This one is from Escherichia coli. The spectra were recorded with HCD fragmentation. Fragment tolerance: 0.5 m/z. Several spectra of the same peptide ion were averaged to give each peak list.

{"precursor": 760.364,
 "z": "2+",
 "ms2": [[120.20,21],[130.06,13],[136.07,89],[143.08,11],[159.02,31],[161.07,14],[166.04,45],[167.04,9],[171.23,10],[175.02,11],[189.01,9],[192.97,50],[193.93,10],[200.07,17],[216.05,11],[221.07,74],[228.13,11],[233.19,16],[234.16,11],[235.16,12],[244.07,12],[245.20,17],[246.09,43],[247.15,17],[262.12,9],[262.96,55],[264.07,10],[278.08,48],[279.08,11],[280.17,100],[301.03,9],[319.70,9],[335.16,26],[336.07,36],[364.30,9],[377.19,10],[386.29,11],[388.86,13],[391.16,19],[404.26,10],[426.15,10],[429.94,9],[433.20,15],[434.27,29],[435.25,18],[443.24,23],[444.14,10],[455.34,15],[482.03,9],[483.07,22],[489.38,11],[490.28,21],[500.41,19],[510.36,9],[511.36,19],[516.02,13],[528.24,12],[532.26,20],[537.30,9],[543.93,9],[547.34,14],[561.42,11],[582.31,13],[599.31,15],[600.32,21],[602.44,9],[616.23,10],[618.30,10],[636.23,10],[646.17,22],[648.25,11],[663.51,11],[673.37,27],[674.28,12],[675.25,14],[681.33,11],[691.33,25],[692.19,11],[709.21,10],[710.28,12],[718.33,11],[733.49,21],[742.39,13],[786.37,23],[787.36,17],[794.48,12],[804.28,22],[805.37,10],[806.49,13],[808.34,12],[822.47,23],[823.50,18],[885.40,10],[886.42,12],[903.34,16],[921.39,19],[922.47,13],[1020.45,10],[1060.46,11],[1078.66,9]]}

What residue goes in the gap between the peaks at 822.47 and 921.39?
Delta = 98.92; match: valine (V) (residue mass 99.07).

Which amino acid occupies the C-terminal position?
Phenylalanine (F)

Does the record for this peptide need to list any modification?
None.

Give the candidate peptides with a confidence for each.
* STGWGGYLVVGYNF | 99%

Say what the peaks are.
immonium F: 120.20
immonium Y: 136.07
immonium W: 159.02
a2: 161.07
y1: 166.04
b2-H2O: 171.23
b2: 189.01
b3-H2O: 228.13
b3: 246.09
y2-H2O: 262.12
y2: 280.17
a4: 404.26
y3: 443.24
b5: 489.38
y4: 500.41
b6-H2O: 528.24
y5: 599.31
b7-H2O: 691.33
b7-H2O isotope: 692.19
b7: 709.21
b8: 822.47
b9: 921.39
b9 isotope: 922.47
b10: 1020.45

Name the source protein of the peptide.
Nucleoside-specific channel-forming protein Tsx (tsx, P0A927), residues 281 to 294.